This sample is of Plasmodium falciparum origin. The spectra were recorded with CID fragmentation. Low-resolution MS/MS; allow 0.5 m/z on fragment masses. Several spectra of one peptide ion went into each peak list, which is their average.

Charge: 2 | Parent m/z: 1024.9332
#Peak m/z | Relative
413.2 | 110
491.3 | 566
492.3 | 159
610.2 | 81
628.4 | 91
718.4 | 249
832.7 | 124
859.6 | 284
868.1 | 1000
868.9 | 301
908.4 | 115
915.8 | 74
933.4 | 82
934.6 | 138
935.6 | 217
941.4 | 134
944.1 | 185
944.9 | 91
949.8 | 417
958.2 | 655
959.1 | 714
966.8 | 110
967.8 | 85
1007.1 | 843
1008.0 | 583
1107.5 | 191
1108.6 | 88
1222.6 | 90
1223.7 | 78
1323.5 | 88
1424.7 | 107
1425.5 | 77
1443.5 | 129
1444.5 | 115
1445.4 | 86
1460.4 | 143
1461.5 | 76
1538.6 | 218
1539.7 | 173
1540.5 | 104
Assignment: S[+79.9663]M[+15.9949]PVNTTDSSTNNITTNR, near certain
Chemical formula: C76H130N25O37PS | Theoretical neutral mass: 2047.8518 Da | Share of listed intensity explained: 37%
Explained peaks:
* 413.2 = b4-H3PO4
* 491.3 = y4
* 492.3 = y4 iso1
* 628.4 = b6-H3PO4
* 718.4 = y6
* 868.1 = y16²⁺
* 933.4 = y8
* 941.4 = y17²⁺
* 1107.5 = y10
* 1108.6 = y10 iso1
* 1222.6 = y11
* 1223.7 = y11 iso1
* 1424.7 = y13
* 1425.5 = y13 iso1
* 1538.6 = y14
* 1539.7 = y14 iso1